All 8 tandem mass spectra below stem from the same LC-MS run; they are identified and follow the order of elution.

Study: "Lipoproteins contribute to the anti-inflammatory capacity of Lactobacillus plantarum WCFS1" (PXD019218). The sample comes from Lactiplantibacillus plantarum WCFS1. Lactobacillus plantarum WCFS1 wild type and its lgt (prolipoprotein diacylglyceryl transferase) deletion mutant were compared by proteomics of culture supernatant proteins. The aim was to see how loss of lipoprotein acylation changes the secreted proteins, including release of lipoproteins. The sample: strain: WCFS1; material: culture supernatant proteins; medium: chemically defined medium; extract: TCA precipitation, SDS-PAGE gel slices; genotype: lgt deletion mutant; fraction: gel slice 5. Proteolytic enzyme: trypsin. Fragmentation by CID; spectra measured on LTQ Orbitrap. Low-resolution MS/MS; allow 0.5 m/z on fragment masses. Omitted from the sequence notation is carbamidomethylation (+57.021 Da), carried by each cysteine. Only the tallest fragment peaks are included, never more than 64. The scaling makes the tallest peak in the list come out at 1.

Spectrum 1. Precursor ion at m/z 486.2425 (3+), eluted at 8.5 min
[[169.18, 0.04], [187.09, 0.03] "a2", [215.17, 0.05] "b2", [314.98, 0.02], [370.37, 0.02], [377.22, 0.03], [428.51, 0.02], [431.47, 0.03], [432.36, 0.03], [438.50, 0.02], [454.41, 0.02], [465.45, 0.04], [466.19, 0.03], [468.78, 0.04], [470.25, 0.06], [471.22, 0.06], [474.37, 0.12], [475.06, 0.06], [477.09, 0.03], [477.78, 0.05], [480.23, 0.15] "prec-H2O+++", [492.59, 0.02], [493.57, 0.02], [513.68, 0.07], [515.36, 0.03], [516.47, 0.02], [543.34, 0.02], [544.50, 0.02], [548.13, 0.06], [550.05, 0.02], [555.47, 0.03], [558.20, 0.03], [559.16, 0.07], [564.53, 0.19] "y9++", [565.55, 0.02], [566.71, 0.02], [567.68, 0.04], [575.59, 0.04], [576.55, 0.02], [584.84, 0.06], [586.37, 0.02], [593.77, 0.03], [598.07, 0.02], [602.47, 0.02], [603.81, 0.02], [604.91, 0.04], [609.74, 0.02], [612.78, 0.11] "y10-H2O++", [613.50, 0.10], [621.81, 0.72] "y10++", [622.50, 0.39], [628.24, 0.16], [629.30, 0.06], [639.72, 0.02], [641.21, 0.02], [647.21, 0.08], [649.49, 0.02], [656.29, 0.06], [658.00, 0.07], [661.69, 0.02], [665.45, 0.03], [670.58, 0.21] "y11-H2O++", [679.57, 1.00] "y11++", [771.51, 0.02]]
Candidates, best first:
  VDDTSYNKQMKK 0.99
Mass error: +2.0 ppm
Backbone bonds with an ion: 3 of 11
Order not shown by the fragments: T4-K12

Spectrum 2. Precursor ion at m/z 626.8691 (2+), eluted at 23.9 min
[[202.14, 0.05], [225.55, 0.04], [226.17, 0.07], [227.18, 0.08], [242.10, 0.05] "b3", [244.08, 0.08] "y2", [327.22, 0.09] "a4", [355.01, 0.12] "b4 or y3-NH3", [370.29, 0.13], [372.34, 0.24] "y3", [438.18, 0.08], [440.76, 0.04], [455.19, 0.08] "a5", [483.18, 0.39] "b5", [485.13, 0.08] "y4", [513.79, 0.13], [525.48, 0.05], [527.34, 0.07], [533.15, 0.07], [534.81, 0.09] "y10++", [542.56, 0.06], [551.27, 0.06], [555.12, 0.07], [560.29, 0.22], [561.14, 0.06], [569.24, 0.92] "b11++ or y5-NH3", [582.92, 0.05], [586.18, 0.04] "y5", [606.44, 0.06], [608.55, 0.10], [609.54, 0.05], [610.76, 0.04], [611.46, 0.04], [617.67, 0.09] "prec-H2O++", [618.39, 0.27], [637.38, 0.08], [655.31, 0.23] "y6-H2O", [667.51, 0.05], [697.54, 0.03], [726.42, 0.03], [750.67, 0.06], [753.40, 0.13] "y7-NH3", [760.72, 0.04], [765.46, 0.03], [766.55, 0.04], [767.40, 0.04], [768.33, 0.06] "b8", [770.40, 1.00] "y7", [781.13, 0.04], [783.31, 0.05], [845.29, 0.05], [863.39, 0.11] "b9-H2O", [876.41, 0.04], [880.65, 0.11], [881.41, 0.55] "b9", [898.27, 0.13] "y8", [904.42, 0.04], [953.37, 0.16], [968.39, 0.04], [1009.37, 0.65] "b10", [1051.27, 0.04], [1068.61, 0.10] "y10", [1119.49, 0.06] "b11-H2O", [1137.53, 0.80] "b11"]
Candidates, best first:
  AIGLQPSTIKQP 0.99
Mass error: +4.0 ppm
Backbone bonds with an ion: 9 of 11
Order not shown by the fragments: A1-I2, P6-S7

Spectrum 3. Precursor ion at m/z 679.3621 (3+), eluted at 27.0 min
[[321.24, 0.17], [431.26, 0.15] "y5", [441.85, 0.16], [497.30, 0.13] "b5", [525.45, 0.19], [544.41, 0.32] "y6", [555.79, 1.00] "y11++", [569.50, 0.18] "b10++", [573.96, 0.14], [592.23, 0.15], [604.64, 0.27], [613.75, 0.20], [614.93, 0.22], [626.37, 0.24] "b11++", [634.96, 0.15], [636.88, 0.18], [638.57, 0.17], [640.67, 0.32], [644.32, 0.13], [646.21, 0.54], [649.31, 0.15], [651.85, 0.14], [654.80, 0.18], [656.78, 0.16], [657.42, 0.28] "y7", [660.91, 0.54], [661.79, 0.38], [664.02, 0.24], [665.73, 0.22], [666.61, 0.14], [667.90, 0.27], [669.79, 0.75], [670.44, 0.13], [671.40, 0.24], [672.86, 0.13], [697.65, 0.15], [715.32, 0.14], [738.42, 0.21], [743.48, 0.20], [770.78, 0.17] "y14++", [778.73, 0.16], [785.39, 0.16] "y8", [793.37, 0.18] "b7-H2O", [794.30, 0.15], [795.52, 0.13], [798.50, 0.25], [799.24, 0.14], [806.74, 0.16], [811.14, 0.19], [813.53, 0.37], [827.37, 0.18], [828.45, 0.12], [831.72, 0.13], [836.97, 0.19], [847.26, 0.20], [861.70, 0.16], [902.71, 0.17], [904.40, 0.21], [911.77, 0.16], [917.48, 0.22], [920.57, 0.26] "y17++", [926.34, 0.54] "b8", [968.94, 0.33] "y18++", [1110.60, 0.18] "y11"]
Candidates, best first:
  VPGKDWQDPNNQLIAAAAK 0.99
Mass error: +7.7 ppm
Backbone bonds with an ion: 9 of 18
Order not shown by the fragments: G3-D5, W6-D8, P9-N10, A15-K19

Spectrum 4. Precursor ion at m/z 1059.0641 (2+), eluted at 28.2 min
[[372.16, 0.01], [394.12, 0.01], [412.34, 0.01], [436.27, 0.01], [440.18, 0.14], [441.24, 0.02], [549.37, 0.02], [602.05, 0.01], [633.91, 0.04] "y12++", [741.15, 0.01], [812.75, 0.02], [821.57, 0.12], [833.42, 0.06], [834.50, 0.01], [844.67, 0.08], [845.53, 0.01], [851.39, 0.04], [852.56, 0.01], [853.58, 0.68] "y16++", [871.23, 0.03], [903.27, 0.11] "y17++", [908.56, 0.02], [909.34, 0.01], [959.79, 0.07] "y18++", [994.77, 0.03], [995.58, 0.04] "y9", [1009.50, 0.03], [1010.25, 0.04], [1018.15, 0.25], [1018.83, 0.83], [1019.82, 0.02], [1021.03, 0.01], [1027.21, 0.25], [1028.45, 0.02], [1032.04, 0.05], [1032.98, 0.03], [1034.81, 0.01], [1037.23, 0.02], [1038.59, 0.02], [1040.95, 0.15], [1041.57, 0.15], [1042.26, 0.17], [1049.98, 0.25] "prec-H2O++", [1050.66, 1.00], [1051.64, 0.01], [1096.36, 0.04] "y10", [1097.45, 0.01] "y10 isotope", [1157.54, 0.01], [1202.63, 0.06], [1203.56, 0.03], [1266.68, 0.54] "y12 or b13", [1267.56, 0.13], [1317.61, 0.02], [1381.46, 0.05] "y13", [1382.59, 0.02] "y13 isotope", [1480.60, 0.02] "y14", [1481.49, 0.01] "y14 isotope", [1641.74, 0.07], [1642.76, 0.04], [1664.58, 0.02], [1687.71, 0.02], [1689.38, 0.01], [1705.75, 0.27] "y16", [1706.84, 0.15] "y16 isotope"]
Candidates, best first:
  QALVPQVDGLTSGSSKLNM[Oxidation]R 0.99
Mass error: +9.0 ppm
Backbone bonds with an ion: 8 of 19
Order not shown by the fragments: Q1-A2, P5-Q6, G9-L10, S12-R20

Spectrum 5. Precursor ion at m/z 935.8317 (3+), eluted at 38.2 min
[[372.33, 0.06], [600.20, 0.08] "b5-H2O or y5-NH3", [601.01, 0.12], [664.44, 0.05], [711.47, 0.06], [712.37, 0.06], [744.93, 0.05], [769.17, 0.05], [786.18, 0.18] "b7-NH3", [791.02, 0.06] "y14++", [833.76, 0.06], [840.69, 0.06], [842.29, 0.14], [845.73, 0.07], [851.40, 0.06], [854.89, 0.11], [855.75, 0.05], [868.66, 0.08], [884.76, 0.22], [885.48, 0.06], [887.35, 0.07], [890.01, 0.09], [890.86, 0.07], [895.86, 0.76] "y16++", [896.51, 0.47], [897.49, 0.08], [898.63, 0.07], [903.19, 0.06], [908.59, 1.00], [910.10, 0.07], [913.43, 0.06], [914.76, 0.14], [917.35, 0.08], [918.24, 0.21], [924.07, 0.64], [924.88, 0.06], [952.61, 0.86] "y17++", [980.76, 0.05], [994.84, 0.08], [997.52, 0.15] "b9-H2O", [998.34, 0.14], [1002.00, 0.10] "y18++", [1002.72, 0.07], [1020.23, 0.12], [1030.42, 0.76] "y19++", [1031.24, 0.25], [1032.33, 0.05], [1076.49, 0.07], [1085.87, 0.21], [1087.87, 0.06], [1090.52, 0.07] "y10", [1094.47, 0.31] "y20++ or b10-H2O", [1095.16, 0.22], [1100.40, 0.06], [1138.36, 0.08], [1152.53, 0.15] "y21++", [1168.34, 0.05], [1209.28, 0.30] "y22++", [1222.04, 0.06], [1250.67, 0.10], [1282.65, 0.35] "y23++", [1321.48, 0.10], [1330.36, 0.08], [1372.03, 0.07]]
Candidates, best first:
  QLM[Oxidation]NDQGVIPIYQQASATLTRSNLK 0.90
Mass error: +8.6 ppm
Backbone bonds with an ion: 9 of 24
Order not shown by the fragments: Q1-L2, D5-Q6, P10-I11, Y12-A15, S16-K25

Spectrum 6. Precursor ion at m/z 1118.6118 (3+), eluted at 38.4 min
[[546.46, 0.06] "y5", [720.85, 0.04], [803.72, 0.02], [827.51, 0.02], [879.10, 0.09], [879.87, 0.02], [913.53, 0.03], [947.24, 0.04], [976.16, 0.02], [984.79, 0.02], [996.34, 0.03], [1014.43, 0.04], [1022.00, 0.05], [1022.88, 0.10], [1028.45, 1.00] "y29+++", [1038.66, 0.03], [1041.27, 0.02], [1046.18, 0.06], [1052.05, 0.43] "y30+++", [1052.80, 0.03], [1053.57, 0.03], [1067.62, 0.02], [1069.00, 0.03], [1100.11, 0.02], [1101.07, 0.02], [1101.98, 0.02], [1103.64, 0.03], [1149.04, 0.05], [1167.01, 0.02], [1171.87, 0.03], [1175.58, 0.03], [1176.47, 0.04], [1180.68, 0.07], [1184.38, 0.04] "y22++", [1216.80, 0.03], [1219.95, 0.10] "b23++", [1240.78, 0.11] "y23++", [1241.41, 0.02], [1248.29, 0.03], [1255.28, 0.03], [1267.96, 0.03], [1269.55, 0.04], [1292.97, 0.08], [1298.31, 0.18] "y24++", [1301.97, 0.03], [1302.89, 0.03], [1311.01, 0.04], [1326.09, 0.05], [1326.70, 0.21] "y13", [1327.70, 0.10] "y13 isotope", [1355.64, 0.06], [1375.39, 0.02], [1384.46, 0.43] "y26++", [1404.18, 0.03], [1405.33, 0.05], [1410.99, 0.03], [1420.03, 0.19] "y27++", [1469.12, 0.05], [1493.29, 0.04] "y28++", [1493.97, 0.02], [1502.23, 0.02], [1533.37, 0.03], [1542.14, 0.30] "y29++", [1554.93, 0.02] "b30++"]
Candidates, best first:
  VTAPFAGDDLQTEELLKAKPDVVIAADTAQVK 0.90
Mass error: +11.0 ppm
Backbone bonds with an ion: 12 of 31
Order not shown by the fragments: V1-T2, G7-D8, Q11-K19, P20-V23, I24-D27, T28-Q30, V31-K32

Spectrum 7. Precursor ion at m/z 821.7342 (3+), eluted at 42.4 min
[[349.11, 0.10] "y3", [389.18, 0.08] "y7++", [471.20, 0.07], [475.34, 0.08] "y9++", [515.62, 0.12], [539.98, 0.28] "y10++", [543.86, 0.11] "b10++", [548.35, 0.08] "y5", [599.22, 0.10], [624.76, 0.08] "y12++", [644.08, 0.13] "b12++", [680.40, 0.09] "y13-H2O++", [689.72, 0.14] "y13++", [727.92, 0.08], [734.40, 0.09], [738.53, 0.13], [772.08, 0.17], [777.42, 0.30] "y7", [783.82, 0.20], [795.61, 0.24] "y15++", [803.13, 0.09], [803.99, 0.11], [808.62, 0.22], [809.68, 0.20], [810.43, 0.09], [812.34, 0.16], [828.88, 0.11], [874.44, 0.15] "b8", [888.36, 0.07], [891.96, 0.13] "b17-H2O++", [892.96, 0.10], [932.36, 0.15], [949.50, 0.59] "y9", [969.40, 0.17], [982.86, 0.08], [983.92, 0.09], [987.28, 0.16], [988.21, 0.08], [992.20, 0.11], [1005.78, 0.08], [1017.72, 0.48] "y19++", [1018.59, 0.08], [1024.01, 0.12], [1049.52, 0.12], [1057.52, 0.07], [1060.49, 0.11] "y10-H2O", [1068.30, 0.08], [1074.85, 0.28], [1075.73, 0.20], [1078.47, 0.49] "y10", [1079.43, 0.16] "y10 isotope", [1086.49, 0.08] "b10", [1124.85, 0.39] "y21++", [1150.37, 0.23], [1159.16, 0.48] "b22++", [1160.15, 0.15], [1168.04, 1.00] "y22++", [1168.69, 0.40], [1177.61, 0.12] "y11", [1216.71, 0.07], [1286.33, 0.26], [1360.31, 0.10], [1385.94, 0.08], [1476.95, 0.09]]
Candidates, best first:
  KSVDSLEDIVEAVEGDNDAKSDK 0.99
Mass error: +6.0 ppm
Backbone bonds with an ion: 13 of 22
Order not shown by the fragments: V3-D4, S5-D8, I9-V10, G15-D16, N17-D18, A19-K20, S21-D22

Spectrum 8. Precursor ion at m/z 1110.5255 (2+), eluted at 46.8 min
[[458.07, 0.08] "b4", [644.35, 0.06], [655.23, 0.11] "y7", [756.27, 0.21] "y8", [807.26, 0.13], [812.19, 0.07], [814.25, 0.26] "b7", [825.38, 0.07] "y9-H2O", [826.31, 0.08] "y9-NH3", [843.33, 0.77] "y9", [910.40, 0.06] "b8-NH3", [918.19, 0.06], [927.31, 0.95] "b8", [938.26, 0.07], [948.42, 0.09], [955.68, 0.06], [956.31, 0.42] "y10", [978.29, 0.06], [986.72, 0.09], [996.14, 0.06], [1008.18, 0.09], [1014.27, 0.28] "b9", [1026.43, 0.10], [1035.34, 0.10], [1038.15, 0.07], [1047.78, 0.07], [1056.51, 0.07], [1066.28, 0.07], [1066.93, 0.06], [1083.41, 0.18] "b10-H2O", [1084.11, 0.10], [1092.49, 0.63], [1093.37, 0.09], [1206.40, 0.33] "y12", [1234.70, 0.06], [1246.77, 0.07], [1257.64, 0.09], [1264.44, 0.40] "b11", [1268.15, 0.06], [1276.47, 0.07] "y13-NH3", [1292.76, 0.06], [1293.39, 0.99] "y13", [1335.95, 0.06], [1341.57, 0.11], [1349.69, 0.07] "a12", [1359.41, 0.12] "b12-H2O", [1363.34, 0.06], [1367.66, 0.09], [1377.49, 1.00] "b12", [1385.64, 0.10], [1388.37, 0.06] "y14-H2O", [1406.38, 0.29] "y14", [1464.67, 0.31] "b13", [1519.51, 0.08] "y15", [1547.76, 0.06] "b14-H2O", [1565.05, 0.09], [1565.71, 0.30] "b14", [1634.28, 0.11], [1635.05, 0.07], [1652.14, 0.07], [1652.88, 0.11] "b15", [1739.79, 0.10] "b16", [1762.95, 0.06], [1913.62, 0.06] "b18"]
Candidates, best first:
  DNDLKDILSSYLSTSSSSSSN 0.99
Mass error: +12.9 ppm
Backbone bonds with an ion: 12 of 20
Order not shown by the fragments: D1-L4, K5-D6, S10-Y11, S19-N21